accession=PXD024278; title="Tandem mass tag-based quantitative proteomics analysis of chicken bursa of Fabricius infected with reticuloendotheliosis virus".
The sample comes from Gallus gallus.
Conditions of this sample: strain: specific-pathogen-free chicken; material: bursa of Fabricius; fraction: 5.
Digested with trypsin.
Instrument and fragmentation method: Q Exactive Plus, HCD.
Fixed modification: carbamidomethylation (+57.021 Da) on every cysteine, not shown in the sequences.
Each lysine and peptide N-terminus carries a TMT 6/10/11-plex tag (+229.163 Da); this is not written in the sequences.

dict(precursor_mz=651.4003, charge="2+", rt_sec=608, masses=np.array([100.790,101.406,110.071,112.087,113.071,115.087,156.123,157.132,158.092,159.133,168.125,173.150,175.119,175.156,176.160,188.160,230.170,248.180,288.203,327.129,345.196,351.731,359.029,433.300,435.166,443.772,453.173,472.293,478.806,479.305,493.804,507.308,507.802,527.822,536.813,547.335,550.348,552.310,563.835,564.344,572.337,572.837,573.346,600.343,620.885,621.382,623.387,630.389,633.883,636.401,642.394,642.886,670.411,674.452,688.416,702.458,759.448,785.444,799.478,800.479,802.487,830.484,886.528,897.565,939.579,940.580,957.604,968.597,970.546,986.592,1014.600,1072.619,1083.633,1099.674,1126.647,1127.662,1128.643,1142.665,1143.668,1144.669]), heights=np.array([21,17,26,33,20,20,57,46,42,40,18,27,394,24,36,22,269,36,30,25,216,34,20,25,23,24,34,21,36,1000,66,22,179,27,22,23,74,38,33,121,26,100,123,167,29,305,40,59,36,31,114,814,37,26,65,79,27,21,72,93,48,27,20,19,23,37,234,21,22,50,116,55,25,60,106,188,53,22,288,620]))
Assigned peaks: immonium R-17 at 112.087 | y1-17 at 158.092 | y1 at 175.119 | intact tag at 230.170 | y2 at 288.203 | b1 at 345.196 | b4^2 at 443.772 | y6^2 at 479.305 | b5^2 at 507.802 | b6^2 at 564.344 | y5 at 600.343 | prec-18^2 at 642.394 | prec-17^2 at 642.886 | internal-KPSQ at 670.411 | a2 at 674.452 | b2 at 702.458 | y6-17 at 940.580 | y6 at 957.604 | b5 at 1014.600
Hits:
1. DKPSQIR (85%)
Theoretical neutral mass: 1300.7869 Da
Bond coverage: 5 of 6
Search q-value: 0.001
Observed mass: 1300.786 Da
Stretches of unproven order: P3-S4